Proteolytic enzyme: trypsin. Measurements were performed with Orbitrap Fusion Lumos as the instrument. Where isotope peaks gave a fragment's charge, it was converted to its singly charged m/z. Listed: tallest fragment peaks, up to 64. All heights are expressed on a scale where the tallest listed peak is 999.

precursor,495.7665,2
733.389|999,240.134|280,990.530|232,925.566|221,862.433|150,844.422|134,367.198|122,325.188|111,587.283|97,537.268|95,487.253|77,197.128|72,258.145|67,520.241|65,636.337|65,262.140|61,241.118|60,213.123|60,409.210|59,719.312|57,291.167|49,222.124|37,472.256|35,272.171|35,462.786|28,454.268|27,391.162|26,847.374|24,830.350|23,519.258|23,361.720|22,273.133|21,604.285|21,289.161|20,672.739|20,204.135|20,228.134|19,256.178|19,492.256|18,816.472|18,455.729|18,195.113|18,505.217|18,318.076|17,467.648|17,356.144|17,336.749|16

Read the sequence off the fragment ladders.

Precursor m/z 495.7665 at 2+ works out to 989.518 Da neutral mass.

y series read C-terminus first; origin at water plus a proton (19.018):
y2 262.140: +243.122 = maybe D + K, or R + S; order not shown
y3 409.210: +147.070 = F
y4 537.268: +128.058 = Q
y5 636.337: +99.069 = V
y6 733.389: +97.052 = P
y7 862.433: +129.044 = E
Intact peptide (MH+) less the final y ion: 128.09 = K

b ladder as read from the N-terminus, with a proton (1.007) as the base:
b2 258.145: +257.138 = maybe E + K, or R + T; order not shown
b4 454.268: +196.123 = maybe P + V; order not shown
b? 844.422: +390.154 = an open gap
MH+ less water exceeds the last b ion by 128.09, corresponding to K

Given the precursor mass, the b ion at 844.422 and the y ion at 262.140 break bonds that are 115.03 apart: D

For the matched peptide, KEPVQFDK, the calculated mass is 989.518 Da.

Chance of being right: 0.99
Explained peaks: {"int. PV": 197.128, "int. VQ": 228.134, "b2-H2O": 240.134, "b2-NH3": 241.118, "b2": 258.145, "y2": 262.140, "int. PVQ": 325.188, "y6++": 367.198, "int. QFD": 391.162, "y3": 409.210, "b4": 454.268, "int. PVQF": 472.256, "prec-NH3++": 487.253, "y4-H2O": 519.258, "y4-NH3": 520.241, "y4": 537.268, "int. PVQFD": 587.283, "y5": 636.337, "y6": 733.389, "b7": 844.422, "y7": 862.433, "prec": 990.530}